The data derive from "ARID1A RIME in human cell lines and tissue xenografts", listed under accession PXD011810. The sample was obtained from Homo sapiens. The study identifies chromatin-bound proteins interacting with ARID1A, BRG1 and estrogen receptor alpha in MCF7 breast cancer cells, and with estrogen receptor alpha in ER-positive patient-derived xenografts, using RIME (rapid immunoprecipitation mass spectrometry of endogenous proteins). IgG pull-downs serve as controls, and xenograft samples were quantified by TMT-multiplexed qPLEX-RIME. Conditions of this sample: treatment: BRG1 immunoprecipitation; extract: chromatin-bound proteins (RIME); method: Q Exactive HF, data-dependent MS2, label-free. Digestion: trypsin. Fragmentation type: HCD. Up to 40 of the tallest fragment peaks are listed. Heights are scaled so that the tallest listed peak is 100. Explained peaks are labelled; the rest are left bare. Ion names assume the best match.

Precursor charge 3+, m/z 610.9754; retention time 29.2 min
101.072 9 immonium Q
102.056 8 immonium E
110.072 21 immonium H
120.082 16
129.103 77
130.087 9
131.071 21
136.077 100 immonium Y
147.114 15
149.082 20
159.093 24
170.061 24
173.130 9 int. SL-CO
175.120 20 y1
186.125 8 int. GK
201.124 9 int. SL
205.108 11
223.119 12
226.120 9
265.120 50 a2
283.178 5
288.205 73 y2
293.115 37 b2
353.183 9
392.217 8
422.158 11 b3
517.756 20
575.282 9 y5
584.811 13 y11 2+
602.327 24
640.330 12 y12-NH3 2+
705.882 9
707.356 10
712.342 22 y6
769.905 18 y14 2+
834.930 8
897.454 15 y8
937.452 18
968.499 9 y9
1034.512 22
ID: YEELQSLAGKHGDDLR
How sure: 99%
Modifications: none | Formula: C78H123N23O28 | Calculated mass: 1829.8908 Da | Mass error: +7.4 ppm | Intensity explained: 55% | Bond coverage: 9 of 15 | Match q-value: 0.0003 | Source protein: Keratin, type II cytoskeletal 8 (KRT8, P05787) | Order not fixed by the main ion series: Y1-E2, L4-Q5, S6-L7, G9-K10, G12-D14